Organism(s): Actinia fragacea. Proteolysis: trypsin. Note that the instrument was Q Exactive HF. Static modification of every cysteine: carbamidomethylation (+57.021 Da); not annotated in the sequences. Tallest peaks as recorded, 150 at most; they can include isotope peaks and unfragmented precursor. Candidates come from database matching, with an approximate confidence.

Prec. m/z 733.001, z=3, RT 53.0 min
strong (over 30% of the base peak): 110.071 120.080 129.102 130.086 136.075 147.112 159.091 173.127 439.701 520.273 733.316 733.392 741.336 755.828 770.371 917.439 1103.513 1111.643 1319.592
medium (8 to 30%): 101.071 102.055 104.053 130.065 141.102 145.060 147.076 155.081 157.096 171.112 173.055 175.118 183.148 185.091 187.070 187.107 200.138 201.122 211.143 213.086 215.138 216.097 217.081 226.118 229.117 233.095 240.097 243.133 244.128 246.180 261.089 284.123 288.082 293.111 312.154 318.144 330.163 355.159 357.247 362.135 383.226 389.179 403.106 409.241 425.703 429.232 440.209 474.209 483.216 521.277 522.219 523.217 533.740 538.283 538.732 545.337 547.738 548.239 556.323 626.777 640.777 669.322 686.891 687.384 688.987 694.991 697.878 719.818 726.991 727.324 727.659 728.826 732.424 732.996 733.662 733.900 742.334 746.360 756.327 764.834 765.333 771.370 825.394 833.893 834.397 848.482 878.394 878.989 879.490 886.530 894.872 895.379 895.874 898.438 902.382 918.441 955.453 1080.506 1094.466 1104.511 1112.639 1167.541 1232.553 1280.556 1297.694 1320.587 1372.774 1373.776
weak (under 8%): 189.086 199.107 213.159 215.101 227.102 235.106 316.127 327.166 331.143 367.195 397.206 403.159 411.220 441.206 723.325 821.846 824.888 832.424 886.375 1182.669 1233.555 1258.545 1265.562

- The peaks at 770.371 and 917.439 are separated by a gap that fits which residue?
  Subtraction gives 147.068, which matches the residue mass of phenylalanine (F) (147.068).

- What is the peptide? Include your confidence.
  1. DGDDKPIHSEWFTMEYVK (99%)

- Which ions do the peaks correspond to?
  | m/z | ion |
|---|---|
| 147.112 | y1 |
| 246.180 | y2 |
| 409.241 | y3 |
| 538.283 | y4 |
| 669.322 | y5 |
| 770.371 | y6 |
| 917.439 | y7 |
| 1103.513 | y8 |
| 1232.553 | y9 |
| 1319.592 | y10 |
| 728.826 | y11 2+ |
| 833.893 | y13 2+ |
| 955.453 | y15 2+ |
| 173.055 | b2 |
| 288.082 | b3 |
| 403.106 | b4 |
| 741.336 | b7 |
| 878.394 | b8 |
| 439.701 | b8 2+ |
| 483.216 | b9 2+ |
| 1094.466 | b10 |
| 547.738 | b10 2+ |
| 1280.556 | b11 |
| 640.777 | b11 2+ |
| 764.834 | b13 2+ |
| 894.872 | b15 2+ |
| 129.102 | y1-H2O |
| 130.086 | y1-NH3 |
| 520.273 | y4-H2O |
| 719.818 | y11-H2O 2+ |
| 824.888 | y13-H2O 2+ |
| 723.325 | b7-H2O |
| 474.209 | b9-H2O 2+ |
| 538.732 | b10-H2O 2+ |
| 755.828 | b13-H2O 2+ |
| 821.846 | b14-NH3 2+ |
| 145.060 | a2 |
| 726.991 | precursor-H2O 3+ |
| 732.996 | precursor 3+ |
| 183.148 | int(PI-CO) |
| 189.086 | int(SE-CO) |
| 211.143 | int(PI) |
| 217.081 | int(SE) |
| 233.095 | int(TM) |
| 244.128 | int(DK) |
| 261.089 | int(ME) |
| 293.111 | int(EY) |
| 316.127 | int(EW) |
| 362.135 | int(TME) |
| 403.159 | int(SEW) |
| 523.217 | int(MEYV) |
| 102.055 | immonium E |
| 104.053 | immonium M |
| 110.071 | immonium H |
| 120.080 | immonium F |
| 136.075 | immonium Y |
| 159.091 | immonium W |
| 521.277 | y4-H2O 13C |
| 548.239 | b10 2+ 13C |
| 727.324 | precursor-H2O 3+ 13C |
| 727.659 | precursor-H2O 3+ 13C2 |
| 742.334 | b7 13C |
| 756.327 | b13-H2O 2+ 13C |
| 765.333 | b13 2+ 13C |
| 771.370 | y6 13C |
| 825.394 | y13-H2O 2+ 13C |
| 834.397 | y13 2+ 13C |
| 895.379 | b15 2+ 13C |
| 895.874 | b15 2+ 13C2 |
| 918.441 | y7 13C |
| 1104.511 | y8 13C |
| 1233.555 | y9 13C |
| 1320.587 | y10 13C |

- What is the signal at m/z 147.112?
  The ion y1 gives the peak at m/z 147.112; it corresponds to the last residue (K), charge 1+.

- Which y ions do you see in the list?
  y1, y2, y3, y4, y5, y6, y7, y8, y9, y10, y11, y13 and y15.